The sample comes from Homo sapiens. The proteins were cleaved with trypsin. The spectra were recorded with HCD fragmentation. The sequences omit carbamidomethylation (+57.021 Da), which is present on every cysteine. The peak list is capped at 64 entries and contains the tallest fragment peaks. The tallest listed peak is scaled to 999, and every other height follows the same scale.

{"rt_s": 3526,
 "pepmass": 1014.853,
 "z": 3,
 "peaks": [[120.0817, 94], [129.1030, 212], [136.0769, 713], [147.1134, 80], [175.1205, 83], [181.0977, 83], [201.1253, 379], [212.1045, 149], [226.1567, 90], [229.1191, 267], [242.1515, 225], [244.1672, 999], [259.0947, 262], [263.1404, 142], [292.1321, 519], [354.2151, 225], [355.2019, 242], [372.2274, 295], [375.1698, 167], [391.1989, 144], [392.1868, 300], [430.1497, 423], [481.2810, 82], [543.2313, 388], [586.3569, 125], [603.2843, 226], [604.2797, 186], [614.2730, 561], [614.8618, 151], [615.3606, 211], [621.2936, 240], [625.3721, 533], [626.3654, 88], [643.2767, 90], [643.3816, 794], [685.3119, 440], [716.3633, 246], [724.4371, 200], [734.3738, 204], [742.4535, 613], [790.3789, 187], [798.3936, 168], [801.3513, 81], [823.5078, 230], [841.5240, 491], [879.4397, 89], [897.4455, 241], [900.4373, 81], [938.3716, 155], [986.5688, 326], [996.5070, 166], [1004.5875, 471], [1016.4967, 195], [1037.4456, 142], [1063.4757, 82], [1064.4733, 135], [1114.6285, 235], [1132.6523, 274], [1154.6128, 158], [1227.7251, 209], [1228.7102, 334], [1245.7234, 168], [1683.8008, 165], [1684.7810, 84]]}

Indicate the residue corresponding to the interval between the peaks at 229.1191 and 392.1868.
The gap amounts to 163.0677; the matching residue is tyrosine (Y) at residue mass 163.0633.

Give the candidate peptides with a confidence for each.
DLYQTLYVDADEEEIIQYVVGTLQPK (99%)

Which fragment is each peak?
y1: 147.1134
y2: 244.1672
y3: 372.2274
y5: 586.3569
y6: 643.3816
y7: 742.4535
y8: 841.5240
y9: 1004.5875
y10: 1132.6523
y11: 1245.7234
b2: 229.1191
b3: 392.1868
b5: 621.2936
b6: 734.3738
b7: 897.4455
b8: 996.5070
y1-H2O: 129.1030
y2-H2O: 226.1567
y3-H2O: 354.2151
y3-NH3: 355.2019
y6-H2O: 625.3721
y6-NH3: 626.3654
y7-H2O: 724.4371
y8-H2O: 823.5078
y9-H2O: 986.5688
y10-H2O: 1114.6285
y11-H2O: 1227.7251
y11-NH3: 1228.7102
y11-NH3 2+: 614.8618
b5-H2O: 603.2843
b6-H2O: 716.3633
b7-H2O: 879.4397
a2: 201.1253
int IQ: 242.1515
int EE: 259.0947
int YV: 263.1404
int YQ: 292.1321
int QYV: 391.1989
imm(Y): 136.0769
y11-NH3 2+ 13C: 615.3606

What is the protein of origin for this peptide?
Activity-regulated cytoskeleton-associated protein (ARC, Q7LC44), residues 307 to 332.

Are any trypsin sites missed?
No missed cleavages.

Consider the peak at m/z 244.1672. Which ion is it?
That peak, m/z 244.1672, is y2: the last 2 residues (PK), charge 1+.

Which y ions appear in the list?
y1, y2, y3, y5, y6, y7, y8, y9, y10 and y11.